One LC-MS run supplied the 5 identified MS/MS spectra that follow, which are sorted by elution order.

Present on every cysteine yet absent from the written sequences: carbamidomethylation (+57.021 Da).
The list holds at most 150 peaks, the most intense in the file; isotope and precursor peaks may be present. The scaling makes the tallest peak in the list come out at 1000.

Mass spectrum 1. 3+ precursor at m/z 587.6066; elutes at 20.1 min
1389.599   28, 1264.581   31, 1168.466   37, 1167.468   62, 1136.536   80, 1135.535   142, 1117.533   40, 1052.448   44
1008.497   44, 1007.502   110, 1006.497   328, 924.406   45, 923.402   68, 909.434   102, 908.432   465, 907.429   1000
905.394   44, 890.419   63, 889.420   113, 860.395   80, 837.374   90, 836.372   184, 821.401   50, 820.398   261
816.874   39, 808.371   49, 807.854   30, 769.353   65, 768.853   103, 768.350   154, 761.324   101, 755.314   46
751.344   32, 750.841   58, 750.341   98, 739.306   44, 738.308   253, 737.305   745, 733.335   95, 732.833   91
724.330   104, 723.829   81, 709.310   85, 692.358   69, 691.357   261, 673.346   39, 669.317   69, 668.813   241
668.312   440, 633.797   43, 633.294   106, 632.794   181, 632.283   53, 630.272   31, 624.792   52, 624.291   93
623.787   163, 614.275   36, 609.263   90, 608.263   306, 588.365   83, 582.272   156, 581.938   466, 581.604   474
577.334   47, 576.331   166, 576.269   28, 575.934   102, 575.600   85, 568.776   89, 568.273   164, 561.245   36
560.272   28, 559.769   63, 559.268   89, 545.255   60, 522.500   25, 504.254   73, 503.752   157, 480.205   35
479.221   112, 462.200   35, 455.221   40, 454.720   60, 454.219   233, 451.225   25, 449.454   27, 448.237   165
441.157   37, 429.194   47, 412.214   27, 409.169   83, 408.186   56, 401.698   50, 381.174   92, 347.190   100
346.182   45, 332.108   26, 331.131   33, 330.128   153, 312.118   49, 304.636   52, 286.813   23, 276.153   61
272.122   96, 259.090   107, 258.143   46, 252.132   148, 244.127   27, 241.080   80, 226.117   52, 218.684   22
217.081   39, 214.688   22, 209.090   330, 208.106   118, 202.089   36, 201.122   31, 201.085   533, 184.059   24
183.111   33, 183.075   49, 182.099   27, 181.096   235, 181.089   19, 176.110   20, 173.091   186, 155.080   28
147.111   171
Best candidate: QPAEAEEVSEDKTAEK (0.99)
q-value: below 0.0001
Source protein: Transcription termination factor Rho (rho, A5FAW0)
Position in protein: 105-120
Order not shown by the fragments: none
Fragment matches:
y1 147.11
y2 276.15
y3 347.19
y4 448.24
y5 576.33
y6 691.36
y6^2 346.18
y7 820.40
y8 907.43
y8^2 454.22
y9 1006.50
y9^2 503.75
y10 1135.54
y10^2 568.27
y11 1264.58
y11^2 632.79
y12^2 668.31
y13^2 732.83
y14^2 768.35
y15^2 816.87
b2 226.12
b7 755.31
b15^2 807.85
y2-H2O 258.14
y6-H2O 673.35
y7-H2O^2 401.70
y8-H2O 889.42
y10-H2O 1117.53
y10-H2O^2 559.27
y11-H2O^2 623.79
y13-H2O^2 723.83
y15-NH3^2 808.37
b2-H2O 208.11
b2-NH3 209.09
b4-H2O 408.19
b4-NH3 409.17
b5-H2O 479.22
b5-NH3 480.21
b6-H2O 608.26
b7-H2O 737.31
b8-H2O 836.37
b9-H2O 923.40
b10-H2O 1052.45
b11-H2O 1167.47
prec-H2O^3 581.60
internal TA-H2O 155.08
internal TA 173.09
internal AE-H2O 183.08
internal AE 201.09
internal SE 217.08
internal EE-H2O 241.08
internal DK 244.13
internal EE 259.09
internal AEA 272.12
internal EAE-H2O 312.12
internal EAE 330.13
internal SED 332.11
internal AEEV 429.19
internal AE isotope 202.09
internal EAE isotope 331.13
y8^2 isotope 454.72
y8^2 2nd isotope 455.22
y9^2 isotope 504.25
y10-H2O^2 isotope 559.77
y10-H2O^2 2nd isotope 560.27
y10^2 isotope 568.78
y5 isotope 577.33
prec-H2O^3 isotope 581.94
prec-H2O^3 2nd isotope 582.27
b6-H2O isotope 609.26
y11-H2O^2 isotope 624.29
y11-H2O^2 2nd isotope 624.79
y11^2 isotope 633.29
y11^2 2nd isotope 633.80
y12^2 isotope 668.81
y12^2 2nd isotope 669.32
y6 isotope 692.36
y13-H2O^2 isotope 724.33
y13^2 isotope 733.34
b7-H2O isotope 738.31
b7-H2O 2nd isotope 739.31
y14^2 isotope 768.85
y14^2 2nd isotope 769.35
y7 isotope 821.40
b8-H2O isotope 837.37
y8-H2O isotope 890.42
y8 isotope 908.43
y8 2nd isotope 909.43
b9-H2O isotope 924.41
y9 isotope 1007.50
y9 2nd isotope 1008.50
y10 isotope 1136.54
b11-H2O isotope 1168.47

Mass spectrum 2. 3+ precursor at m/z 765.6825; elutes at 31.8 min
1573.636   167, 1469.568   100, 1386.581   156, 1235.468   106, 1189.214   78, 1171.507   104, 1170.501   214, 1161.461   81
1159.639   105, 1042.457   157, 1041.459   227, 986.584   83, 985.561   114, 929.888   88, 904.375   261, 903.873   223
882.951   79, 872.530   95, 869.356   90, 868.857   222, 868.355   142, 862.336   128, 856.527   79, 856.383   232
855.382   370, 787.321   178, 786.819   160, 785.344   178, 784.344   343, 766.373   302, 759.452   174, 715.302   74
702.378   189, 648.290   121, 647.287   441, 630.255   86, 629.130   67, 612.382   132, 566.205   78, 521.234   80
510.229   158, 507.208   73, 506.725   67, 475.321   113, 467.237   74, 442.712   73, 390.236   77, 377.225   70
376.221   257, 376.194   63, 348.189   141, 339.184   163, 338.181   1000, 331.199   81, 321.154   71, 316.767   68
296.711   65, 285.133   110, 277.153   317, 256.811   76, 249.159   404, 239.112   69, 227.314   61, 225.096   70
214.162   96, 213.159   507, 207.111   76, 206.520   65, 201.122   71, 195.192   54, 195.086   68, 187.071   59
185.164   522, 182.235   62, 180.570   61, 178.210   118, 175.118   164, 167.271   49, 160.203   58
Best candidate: VLYIAYGETDEWAHHGDYR (0.99)
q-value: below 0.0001
Source protein: Metalloenzyme domain-containing protein (Fjoh_2225, A5FHR7)
Position in protein: 228-246
Order not shown by the fragments: V1-L2, G7-E8, T9-D10, G16-D17
Fragment matches:
y1 175.12
y2 338.18
y4 510.23
y5 647.29
y6 784.34
y7 855.38
y8 1041.46
y8^2 521.23
y9 1170.50
y11 1386.58
y13^2 786.82
y14^2 868.36
y15^2 903.87
b2 213.16
b3 376.22
y2-NH3 321.15
y5-NH3 630.26
a2 185.16
internal GE 187.07
internal HG 195.09
internal LY-CO 249.16
internal LY 277.15
internal YIA 348.19
internal LYI 390.24
b2 isotope 214.16
y2 isotope 339.18
b3 isotope 377.23
y5 isotope 648.29
y6 isotope 785.34
y13^2 isotope 787.32
y7 isotope 856.38
y14^2 isotope 868.86
y14^2 2nd isotope 869.36
y15^2 isotope 904.38
y8 isotope 1042.46
y9 isotope 1171.51

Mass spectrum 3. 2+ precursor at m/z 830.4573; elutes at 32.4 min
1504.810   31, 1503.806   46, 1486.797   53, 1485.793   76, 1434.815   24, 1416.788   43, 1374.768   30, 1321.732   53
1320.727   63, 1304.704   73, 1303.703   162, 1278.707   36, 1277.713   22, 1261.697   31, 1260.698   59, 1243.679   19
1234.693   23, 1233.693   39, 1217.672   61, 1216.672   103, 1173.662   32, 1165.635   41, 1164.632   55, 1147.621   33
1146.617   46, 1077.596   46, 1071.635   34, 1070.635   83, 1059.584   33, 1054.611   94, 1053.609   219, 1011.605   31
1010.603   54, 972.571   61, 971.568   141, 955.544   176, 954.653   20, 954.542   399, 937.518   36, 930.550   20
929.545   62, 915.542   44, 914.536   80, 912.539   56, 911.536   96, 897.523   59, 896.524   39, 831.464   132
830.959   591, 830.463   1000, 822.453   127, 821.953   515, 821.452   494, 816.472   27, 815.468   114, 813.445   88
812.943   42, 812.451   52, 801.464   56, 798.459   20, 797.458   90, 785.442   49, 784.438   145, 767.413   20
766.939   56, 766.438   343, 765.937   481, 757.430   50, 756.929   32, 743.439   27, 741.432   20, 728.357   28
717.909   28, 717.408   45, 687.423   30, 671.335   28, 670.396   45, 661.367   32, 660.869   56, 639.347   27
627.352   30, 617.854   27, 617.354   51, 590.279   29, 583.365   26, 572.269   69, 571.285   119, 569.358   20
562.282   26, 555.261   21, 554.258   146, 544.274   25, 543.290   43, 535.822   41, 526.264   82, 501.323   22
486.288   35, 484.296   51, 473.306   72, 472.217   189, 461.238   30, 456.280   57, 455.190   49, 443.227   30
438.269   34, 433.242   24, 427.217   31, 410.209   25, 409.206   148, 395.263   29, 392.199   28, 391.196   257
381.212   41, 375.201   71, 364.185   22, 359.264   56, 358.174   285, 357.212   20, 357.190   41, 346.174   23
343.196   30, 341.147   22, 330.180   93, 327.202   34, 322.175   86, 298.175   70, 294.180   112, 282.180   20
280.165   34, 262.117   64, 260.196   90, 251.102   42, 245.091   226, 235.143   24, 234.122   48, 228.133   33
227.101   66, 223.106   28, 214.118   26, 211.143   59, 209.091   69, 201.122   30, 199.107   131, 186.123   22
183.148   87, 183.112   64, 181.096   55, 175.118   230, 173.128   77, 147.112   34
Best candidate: EPLSYVGINSVGLRR (0.99)
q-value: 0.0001
Source protein: Acyl-(Acyl-carrier-protein)--UDP-N-acetylglucosamine O-acyltransferase (Fjoh_2902, A5FFU0)
Position in protein: 183-197
Order not shown by the fragments: G7-I8, S10-V11, G12-R14
Fragment matches:
y1 175.12
y4 501.32
y6 687.42
y7 801.46
y9 971.57
y9^2 486.29
y10 1070.64
y10^2 535.82
y11 1233.69
y11^2 617.35
y12 1320.73
y12^2 660.87
y13^2 717.41
y14^2 765.94
b2 227.10
b4 427.22
b5 590.28
b14 1485.79
y4-NH3 484.30
y5-NH3 583.37
y6-NH3 670.40
y7-NH3 784.44
y8-NH3 897.52
y9-NH3 954.54
y10-NH3 1053.61
y11-NH3 1216.67
y12-NH3 1303.70
y13-NH3 1416.79
y14-H2O^2 756.93
y14-NH3^2 757.43
b2-H2O 209.09
b3-H2O 322.18
b4-H2O 409.21
b5-H2O 572.27
b6-H2O 671.34
b7-H2O 728.36
a2 199.11
a5 562.28
prec-H2O^2 821.45
prec^2 830.46
internal LS-CO 173.13
internal LS-H2O 183.11
internal PL-CO 183.15
internal LS 201.12
internal PL 211.14
internal SY-CO 223.11
internal IN 228.13
internal SY 251.10
internal PLS-H2O 280.17
internal PLS 298.18
internal LSY-H2O 346.17
internal SVGL 357.21
internal LSY 364.19
internal YVGI 433.24
internal PLSY 461.24
b4-H2O isotope 410.21
y11^2 isotope 617.85
y12^2 isotope 661.37
y13^2 isotope 717.91
y14^2 isotope 766.44
y14^2 2nd isotope 766.94
y7-NH3 isotope 785.44
prec-H2O^2 isotope 821.95
prec-H2O^2 2nd isotope 822.45
prec^2 isotope 830.96
prec^2 2nd isotope 831.46
y9-NH3 isotope 955.54
y9 isotope 972.57
y10-NH3 isotope 1054.61
y10 isotope 1071.64
y11-NH3 isotope 1217.67
y11 isotope 1234.69
y12-NH3 isotope 1304.70
y12 isotope 1321.73
b14 isotope 1486.80

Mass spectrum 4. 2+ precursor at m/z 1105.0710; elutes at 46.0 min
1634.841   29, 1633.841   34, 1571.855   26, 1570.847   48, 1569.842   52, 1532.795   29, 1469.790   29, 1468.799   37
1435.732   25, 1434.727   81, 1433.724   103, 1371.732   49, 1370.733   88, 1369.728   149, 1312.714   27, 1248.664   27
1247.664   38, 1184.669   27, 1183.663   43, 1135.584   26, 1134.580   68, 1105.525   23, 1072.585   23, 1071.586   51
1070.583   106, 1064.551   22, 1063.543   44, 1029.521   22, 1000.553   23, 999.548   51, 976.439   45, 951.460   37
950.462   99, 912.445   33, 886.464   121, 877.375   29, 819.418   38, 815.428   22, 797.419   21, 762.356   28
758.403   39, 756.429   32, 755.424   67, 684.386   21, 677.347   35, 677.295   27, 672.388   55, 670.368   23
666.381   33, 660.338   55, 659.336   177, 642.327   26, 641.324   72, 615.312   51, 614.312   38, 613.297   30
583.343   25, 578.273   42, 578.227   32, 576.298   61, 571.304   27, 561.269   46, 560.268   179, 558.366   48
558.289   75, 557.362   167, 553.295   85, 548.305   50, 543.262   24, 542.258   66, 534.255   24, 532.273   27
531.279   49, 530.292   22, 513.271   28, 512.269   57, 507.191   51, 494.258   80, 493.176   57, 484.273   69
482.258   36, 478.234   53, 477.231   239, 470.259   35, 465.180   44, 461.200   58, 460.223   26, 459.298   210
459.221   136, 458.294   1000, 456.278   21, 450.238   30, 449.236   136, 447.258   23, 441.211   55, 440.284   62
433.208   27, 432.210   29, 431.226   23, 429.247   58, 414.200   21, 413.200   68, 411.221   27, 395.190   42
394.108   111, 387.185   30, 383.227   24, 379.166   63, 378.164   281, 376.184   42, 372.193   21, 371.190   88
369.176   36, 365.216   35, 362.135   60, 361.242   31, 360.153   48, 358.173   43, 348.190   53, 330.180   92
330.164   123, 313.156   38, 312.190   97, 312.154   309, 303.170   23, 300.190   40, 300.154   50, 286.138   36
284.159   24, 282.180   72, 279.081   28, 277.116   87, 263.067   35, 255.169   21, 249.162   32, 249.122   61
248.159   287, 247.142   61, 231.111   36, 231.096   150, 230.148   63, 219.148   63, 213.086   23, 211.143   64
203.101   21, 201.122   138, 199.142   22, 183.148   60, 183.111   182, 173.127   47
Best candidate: VTEFVTVGEIAIMM(ox)DVPITK (0.85); VTEFVTVGEIAIM(ox)MDVPITK (0.15)
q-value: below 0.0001
Source protein: Translation initiation factor IF-2 (infB, A5FJF9)
Position in protein: 378-397
Order not shown by the fragments: V1-T2, G8-E9, T19-K20
Fragment matches (best match):
y2 248.16
y3 361.24
y4 458.29
y5 557.36
y6 672.39
y7 819.42
y8 950.46
y9 1063.54
y10 1134.58
y11 1247.66
y13 1433.72
y14 1532.80
y15 1633.84
b2 201.12
b3 330.16
b4 477.23
b5 576.30
b6 677.35
y2-H2O 230.15
y4-H2O 440.28
y7-CH4SO 755.42
y8-CH4SO 886.46
y9-CH4SO 999.55
y10-CH4SO 1070.58
y11-CH4SO 1183.66
y12-CH4SO 1312.71
y13-CH4SO 1369.73
y14-CH4SO 1468.80
y15-CH4SO 1569.84
b2-H2O 183.11
b3-H2O 312.15
b4-H2O 459.22
b5-H2O 558.29
b6-H2O 659.34
b7-H2O 758.40
b8-H2O 815.43
a2 173.13
a4 449.24
a5 548.31
internal PI-CO 183.15
internal TE-CO 203.10
internal PI 211.14
internal TE-H2O 213.09
internal FV-CO 219.15
internal TE 231.10
internal FV 247.14
internal EF-CO 249.12
internal M(ox)D 263.07
internal EF 277.12
internal MM(ox) 279.08
internal VTV-H2O 282.18
internal VGE 286.14
internal GEI 300.15
internal VTV 300.19
internal PIT 312.19
internal FVT-H2O 330.18
internal FVT 348.19
internal EFV-H2O 358.17
internal TEF-H2O 360.15
internal M(ox)DV 362.14
internal GEIA 371.19
internal EFV 376.18
internal TEF 378.16
internal TVGE 387.19
internal MM(ox)D 394.11
internal IAIM 429.25
internal FVTV 447.26
internal MM(ox)DV 493.18
internal IMM(ox)D 507.19
y2 isotope 249.16
b3-H2O isotope 313.16
internal GEIA isotope 372.19
internal TEF isotope 379.17
a4 isotope 450.24
y4 isotope 459.30
b4-H2O isotope 460.22
b4 isotope 478.23
y5 isotope 558.37
b6-H2O isotope 660.34
y7-CH4SO isotope 756.43
y8 isotope 951.46
y9-CH4SO isotope 1000.55
y9 isotope 1064.55
y10-CH4SO isotope 1071.59
y10-CH4SO 2nd isotope 1072.59
y10 isotope 1135.58
y11-CH4SO isotope 1184.67
y11 isotope 1248.66
y13-CH4SO isotope 1370.73
y13-CH4SO 2nd isotope 1371.73
y13 isotope 1434.73
y13 2nd isotope 1435.73
y14-CH4SO isotope 1469.79
y15-CH4SO isotope 1570.85
y15-CH4SO 2nd isotope 1571.86
y15 isotope 1634.84

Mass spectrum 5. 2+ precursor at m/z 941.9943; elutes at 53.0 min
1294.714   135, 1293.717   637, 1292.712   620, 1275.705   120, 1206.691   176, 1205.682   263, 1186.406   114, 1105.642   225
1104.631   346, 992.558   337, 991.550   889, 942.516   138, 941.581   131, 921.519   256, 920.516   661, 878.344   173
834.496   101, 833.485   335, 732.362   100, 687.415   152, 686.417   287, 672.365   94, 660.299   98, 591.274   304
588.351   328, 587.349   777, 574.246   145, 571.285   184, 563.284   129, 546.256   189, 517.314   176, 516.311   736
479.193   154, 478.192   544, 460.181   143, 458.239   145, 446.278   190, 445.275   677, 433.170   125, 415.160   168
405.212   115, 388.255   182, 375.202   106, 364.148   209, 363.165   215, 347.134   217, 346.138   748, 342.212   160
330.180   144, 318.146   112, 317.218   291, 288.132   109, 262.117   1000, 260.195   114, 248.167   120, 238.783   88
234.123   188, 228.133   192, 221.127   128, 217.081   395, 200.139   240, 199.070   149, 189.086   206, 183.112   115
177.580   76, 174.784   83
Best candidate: DTFNISTLASFVAAGAGIK (0.99)
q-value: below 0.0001
Source protein: Anthranilate phosphoribosyltransferase (trpD, A5FA70)
Position in protein: 86-104
Order not shown by the fragments: D1-T2, I18-K19
Fragment matches:
y2 260.20
y3 317.22
y4 388.26
y5 445.28
y6 516.31
y7 587.35
y8 686.42
y9 833.49
y10 920.52
y11 991.55
y12 1104.63
y13 1205.68
y14 1292.71
b2 217.08
b3 364.15
b4 478.19
b5 591.27
b2-H2O 199.07
b3-H2O 346.14
b4-H2O 460.18
b5-NH3 574.25
b6-H2O 660.30
a2 189.09
internal NI-CO 200.14
internal NI 228.13
internal FN-CO 234.12
internal FN 262.12
internal TFN 363.17
internal FNI 375.20
internal ASFV 405.21
y5 isotope 446.28
b4 isotope 479.19
y6 isotope 517.31
y7 isotope 588.35
y8 isotope 687.42
y9 isotope 834.50
y10 isotope 921.52
y11 isotope 992.56
y12 isotope 1105.64
y13 isotope 1206.69
y14 isotope 1293.72
y14 2nd isotope 1294.71

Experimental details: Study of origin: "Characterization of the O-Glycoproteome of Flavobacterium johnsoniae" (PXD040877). Species: Flavobacterium johnsoniae UW101. Recorded for this sample: strain: UW101; material: soluble fraction; extract: SDS-PAGE gel bands, trypsin digest. The proteins had been digested by trypsin. Spectra were acquired on Orbitrap Fusion Lumos.